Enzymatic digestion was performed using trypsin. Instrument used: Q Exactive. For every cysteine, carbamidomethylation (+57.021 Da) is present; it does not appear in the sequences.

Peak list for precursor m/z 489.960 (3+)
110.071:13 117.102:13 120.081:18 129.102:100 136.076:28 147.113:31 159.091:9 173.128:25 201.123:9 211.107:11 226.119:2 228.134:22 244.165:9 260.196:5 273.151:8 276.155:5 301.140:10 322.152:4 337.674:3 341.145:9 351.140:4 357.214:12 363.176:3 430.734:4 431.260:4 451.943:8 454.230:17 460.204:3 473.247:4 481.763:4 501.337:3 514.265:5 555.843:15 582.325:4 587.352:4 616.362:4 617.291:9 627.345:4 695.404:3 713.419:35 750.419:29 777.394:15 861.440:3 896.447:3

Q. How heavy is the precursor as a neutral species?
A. Mass (neutral) 1466.858 Da, computed as (m/z − 1.00728) × 3.

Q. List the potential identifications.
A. {"DNKGVIKPDQLIK": "90%"}

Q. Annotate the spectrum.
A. 129.102 = y1-H2O, 147.113 = y1, 260.196 = y2, 341.145 = b3-NH3, 357.214 = y6++, 454.230 = internal PDQL, 501.337 = y4, 514.265 = b5, 555.843 = y10++, 616.362 = y5, 627.345 = b6, 695.404 = y6-H2O, 713.419 = y6

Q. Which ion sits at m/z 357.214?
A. You are looking at y6++ at m/z 357.214, which corresponds to the last 6 residues (PDQLIK), charge 2+.